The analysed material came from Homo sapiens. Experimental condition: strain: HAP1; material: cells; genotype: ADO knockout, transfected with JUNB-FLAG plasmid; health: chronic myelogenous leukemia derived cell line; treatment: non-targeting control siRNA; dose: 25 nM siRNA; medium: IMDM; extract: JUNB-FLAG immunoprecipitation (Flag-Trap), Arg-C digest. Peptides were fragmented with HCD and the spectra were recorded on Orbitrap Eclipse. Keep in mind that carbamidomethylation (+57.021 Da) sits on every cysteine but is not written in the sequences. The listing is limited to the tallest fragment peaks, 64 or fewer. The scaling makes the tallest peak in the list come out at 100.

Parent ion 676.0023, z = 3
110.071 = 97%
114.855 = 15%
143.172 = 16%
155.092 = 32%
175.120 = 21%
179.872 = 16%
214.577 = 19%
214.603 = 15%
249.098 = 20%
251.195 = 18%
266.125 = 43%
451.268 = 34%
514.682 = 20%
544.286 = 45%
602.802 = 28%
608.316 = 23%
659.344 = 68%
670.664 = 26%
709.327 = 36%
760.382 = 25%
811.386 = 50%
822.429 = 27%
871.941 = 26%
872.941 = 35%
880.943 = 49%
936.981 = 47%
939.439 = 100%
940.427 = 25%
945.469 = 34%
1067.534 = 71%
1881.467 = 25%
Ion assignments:
175.120,y1+
451.268,y3+
811.386,y6+
939.439,y7+
1067.534,y8+
602.802,y9++
659.344,y10++
760.382,y12++
880.943,y14++
266.125,b2+
709.327,b6+
544.286,b9++
608.316,b10++
871.941,y14-H2O++
249.098,b2-NH3+
110.071,H immonium
Best hit: HQQLSDLHKQNMDIYR
Confidence: near certain
Next best: none found
Matched intensity: 67%
Backbone bonds with an ion: 9 of 15
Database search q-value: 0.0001
Protein: RNA-binding protein 5 (RBM5, P52756)